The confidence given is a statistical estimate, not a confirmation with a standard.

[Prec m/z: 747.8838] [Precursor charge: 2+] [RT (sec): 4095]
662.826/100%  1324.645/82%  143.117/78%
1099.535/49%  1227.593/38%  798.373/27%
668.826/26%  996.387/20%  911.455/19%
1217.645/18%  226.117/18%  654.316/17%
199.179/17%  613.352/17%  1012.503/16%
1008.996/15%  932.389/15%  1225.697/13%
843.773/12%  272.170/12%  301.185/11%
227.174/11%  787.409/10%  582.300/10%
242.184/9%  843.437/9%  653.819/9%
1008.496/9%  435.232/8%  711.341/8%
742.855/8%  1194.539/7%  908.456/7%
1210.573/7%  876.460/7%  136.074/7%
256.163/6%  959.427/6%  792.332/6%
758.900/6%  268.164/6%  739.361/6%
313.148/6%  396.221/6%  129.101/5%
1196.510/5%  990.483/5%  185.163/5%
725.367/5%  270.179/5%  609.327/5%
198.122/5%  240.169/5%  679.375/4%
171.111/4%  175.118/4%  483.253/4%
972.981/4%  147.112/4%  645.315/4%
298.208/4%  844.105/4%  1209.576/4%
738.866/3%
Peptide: (cam)-IPQSTLSEFYPR
How sure: more likely than not
Identified fragments: {"y1": 175.118, "y2": 272.170, "y3": 435.232, "y4": 582.300, "y5": 711.341, "y6": 798.373, "y7": 911.455, "y8": 1012.503, "y9": 1099.535, "y10": 1227.593, "y11": 1324.645, "y11^2": 662.826, "b1": 171.111, "b2": 268.164, "b3": 396.221, "b4": 483.253, "y10-H2O": 1209.576, "y10-NH3": 1210.573, "y11-H2O^2": 653.819, "y11-NH3^2": 654.316, "b6-H2O": 679.375, "a1": 143.117, "a2": 240.169, "precursor-H2O^2": 738.866, "precursor-NH3^2": 739.361, "internal PQ-CO": 198.122, "internal PQ": 226.117, "internal PQS": 313.148, "immonium Y": 136.074}

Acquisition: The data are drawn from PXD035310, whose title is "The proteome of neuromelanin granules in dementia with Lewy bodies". Source species: Homo sapiens. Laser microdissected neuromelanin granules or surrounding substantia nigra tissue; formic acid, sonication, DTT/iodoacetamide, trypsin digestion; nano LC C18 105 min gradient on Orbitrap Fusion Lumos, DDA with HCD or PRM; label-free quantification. Proteolytic enzyme: trypsin. Fragmentation by HCD; spectra measured on Orbitrap Fusion Lumos.